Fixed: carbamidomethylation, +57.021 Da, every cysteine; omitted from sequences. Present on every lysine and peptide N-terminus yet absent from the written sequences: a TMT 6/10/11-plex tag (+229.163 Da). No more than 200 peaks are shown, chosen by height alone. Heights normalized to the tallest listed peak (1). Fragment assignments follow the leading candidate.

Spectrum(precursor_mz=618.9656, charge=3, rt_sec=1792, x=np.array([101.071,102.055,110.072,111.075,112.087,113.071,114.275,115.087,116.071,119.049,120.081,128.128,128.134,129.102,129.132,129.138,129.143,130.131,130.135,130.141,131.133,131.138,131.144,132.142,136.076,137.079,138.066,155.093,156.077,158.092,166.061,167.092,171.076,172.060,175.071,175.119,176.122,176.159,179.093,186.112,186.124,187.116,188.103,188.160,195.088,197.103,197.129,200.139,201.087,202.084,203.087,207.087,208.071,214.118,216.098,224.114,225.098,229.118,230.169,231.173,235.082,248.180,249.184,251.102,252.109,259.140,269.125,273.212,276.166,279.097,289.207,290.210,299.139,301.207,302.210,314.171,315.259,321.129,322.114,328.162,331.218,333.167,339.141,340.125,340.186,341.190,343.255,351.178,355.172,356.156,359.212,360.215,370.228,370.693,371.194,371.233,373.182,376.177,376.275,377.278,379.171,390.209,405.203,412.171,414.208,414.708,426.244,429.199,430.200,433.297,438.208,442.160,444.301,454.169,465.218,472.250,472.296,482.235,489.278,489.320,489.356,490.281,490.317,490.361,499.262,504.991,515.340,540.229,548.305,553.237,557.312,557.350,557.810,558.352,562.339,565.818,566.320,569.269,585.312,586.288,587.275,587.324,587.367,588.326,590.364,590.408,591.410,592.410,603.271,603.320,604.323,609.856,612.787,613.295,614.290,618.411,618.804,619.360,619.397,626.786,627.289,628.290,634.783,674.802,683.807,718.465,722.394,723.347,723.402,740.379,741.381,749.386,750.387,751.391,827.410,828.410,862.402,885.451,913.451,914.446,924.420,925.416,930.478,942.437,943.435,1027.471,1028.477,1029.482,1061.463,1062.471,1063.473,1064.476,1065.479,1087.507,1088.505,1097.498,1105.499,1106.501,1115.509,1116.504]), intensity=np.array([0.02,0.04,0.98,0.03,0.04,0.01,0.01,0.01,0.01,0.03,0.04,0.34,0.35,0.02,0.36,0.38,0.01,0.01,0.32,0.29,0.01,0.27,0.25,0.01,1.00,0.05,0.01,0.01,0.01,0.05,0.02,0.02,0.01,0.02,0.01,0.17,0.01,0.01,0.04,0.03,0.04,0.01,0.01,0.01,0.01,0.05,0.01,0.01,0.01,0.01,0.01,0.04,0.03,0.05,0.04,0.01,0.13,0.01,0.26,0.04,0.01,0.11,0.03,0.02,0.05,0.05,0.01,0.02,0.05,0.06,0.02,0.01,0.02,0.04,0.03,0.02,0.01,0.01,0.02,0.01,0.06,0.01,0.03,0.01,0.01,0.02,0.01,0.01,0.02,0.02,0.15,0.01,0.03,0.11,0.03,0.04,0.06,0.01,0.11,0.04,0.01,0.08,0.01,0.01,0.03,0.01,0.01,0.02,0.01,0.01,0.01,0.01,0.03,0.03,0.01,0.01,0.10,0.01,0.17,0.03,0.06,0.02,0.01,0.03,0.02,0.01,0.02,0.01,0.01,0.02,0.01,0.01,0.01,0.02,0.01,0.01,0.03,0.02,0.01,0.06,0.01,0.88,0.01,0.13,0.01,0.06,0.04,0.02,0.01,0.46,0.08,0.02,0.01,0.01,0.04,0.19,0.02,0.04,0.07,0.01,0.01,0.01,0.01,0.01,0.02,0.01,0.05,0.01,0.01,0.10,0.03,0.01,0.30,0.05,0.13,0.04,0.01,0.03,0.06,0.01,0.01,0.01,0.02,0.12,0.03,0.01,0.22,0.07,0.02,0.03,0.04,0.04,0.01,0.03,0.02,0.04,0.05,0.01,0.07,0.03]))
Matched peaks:
y1 175.119
y2 276.166
y3 390.209
y4 489.278
y5 603.320
y6 740.379
y6^2 370.693
y7 827.410
y7^2 414.208
y8 942.437
y9 1105.499
y10^2 634.783
b1 359.212
b2 472.296
b3 587.324
b4 750.387
b5 913.451
b6 1028.477
b7 1115.509
b8^2 626.786
b9^2 683.807
y1-17 158.092
y2-17 259.140
y3-17 373.182
y4-17 472.250
y5-18 585.312
y5-17 586.288
y6-17 723.347
y7-18^2 405.203
y8-18 924.420
b7-18 1097.498
b9-18^2 674.802
a1 331.218
a2 444.301
a4 722.394
a5 885.451
a7 1087.507
precursor-17^3 613.295
internal-NV-28 186.124
internal-NT-28 188.103
internal-SH-28 197.103
internal-SH-18 207.087
internal-NV 214.118
internal-NT 216.098
internal-HN-28 224.114
internal-SH 225.098
internal-LD 229.118
internal-DY-28 251.102
internal-HN 252.109
internal-DY 279.097
internal-SHN-18 321.129
internal-DSH-18 322.114
internal-NVN 328.162
internal-SHN 339.141
internal-DSH 340.125
internal-HNV 351.178
internal-SHNV 438.208
internal-DYY 442.160
internal-DSHN 454.169
internal-HNVN 465.218
immonium E 102.055
immonium H 110.072
immonium R-17 112.087
immonium Y 136.076
tag ion 230.169
tag reporter 128.128
tag reporter 128.134
tag reporter 129.132
tag reporter 129.138
tag reporter 129.143
tag reporter 130.131
tag reporter 130.135
tag reporter 130.141
tag reporter 131.133
tag reporter 131.138
tag reporter 131.144
immonium H 13C 111.075
tag reporter 13C 132.142
immonium Y 13C 137.079
y1 13C 176.122
tag ion 13C 231.173
b1 13C 360.215
y6^2 13C 371.194
y7^2 13C 414.708
y4 13C 490.281
b3 13C 588.326
y5 13C 604.323
b8^2 13C 627.289
a4 13C 723.402
y6 13C 741.381
b4 13C 751.391
y7 13C 828.410
b5 13C 914.446
y8-18 13C 925.416
y8 13C 943.435
b6 13C 1029.482
a7 13C 1088.505
y9 13C 1106.501
b7 13C 1116.504
Potential peptides: {"ELDYYDSHNVNTR": "99%"}
Modifications: only the fixed ones
Molecular formula: C77[13C]4H120N21[15N]O28
Error: +0.1 ppm
Share of listed intensity explained: 82%
Cleavages seen: 12 of 12
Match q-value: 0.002
From protein: Alpha-actinin-4 (ACTN4, O43707)
Protein positions: 482-494
Termini: one end was not made by the enzyme
Residues whose order the peaks leave open: none

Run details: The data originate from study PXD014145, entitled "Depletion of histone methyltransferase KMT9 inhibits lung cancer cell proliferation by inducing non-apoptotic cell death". Derived from Homo sapiens. Experimental condition: strain: A549; material: cells; time: 3 days after transfection; medium: DMEM with 10% fetal calf serum; mixed conditions: siControl and siKMT9alpha knock-down, 4 replicates each. Enzyme: trypsin. For these measurements the instrument was Q Exactive and fragmentation was done by HCD.